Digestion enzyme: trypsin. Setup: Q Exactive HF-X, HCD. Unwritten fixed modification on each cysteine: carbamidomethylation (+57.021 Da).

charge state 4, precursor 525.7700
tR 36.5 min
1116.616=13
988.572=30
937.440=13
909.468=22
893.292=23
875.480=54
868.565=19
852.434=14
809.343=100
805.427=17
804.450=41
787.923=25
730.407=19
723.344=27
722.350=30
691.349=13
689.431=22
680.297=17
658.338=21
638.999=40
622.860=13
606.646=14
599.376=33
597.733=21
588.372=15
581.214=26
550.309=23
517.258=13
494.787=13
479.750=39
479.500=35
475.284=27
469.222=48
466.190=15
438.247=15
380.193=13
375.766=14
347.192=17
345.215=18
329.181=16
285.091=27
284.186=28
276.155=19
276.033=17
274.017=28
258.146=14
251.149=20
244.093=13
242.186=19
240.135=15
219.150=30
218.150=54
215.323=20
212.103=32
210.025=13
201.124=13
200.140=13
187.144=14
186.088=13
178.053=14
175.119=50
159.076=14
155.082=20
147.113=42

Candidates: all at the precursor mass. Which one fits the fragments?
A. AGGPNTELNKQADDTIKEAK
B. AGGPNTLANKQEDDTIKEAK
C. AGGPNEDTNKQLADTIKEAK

C, sequence AGGPNEDTNKQLADTIKEAK.

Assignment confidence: 99%
Peak labels: 218.150 [y2]; 875.480 [y8]; 147.113 [y1]; 804.450 [y7]; 638.999 [y17^3+]; 479.750 [y17^4+ isotope]; 479.500 [y17^4+]; 212.103 [int(GGP)]; 988.572 [y9]; 475.284 [y4]; 787.923 [y14^2+]; 550.309 [y10-NH3^2+]; 689.431 [y6]; 909.468 [y16^2+]; 730.407 [y13^2+]; 345.215 [y6^2+]; 347.192 [y3]; 329.181 [y3-H2O]; 438.247 [y8^2+]; 588.372 [y5]; 852.434 [y15^2+]; 606.646 [y16^3+]; 186.088 [b3]; 201.124 [y2-NH3]; 494.787 [y9^2+]; 200.140 [y2-H2O]; 622.860 [y11^2+]; 1116.616 [y10]